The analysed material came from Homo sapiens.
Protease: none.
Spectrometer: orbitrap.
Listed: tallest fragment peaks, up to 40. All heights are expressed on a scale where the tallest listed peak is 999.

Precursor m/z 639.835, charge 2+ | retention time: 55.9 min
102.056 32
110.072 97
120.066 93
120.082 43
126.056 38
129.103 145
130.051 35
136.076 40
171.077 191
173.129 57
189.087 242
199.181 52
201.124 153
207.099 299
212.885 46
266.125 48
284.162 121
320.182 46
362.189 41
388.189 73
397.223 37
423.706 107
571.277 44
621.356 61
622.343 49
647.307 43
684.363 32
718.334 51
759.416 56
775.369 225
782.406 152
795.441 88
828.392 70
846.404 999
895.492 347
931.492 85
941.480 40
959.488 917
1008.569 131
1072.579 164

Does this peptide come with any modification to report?
Yes, oxidation on M2.

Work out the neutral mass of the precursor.
M = (m/z − 1.00728) × 2 = 1277.655 Da.

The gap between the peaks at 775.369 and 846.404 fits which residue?
The spacing comes out at 71.035. That corresponds to alanine (A), residue mass 71.037.

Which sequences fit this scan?
1. KM[Oxidation]IEEAGAIIST (very strong)

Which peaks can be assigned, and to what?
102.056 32 y1-H2O
110.072 97 ?
120.066 93 y1
120.082 43 ?
126.056 38 ?
129.103 145 ?
130.051 35 ?
136.076 40 ?
171.077 191 ?
173.129 57 internal IS-CO
189.087 242 y2-H2O
199.181 52 ?
201.124 153 internal IS
207.099 299 y2
212.885 46 ?
266.125 48 ?
284.162 121 ?
320.182 46 y3
362.189 41 ?
388.189 73 b7++
397.223 37 ?
423.706 107 b8++
571.277 44 ?
621.356 61 ?
622.343 49 ?
647.307 43 b5
684.363 32 ?
718.334 51 ?
759.416 56 ?
775.369 225 b7
782.406 152 b8-CH4SO
795.441 88 ?
828.392 70 b8-H2O
846.404 999 b8
895.492 347 b9-CH4SO
931.492 85 a9
941.480 40 b9-H2O
959.488 917 b9
1008.569 131 b10-CH4SO
1072.579 164 b10

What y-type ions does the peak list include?
y1, y2 and y3.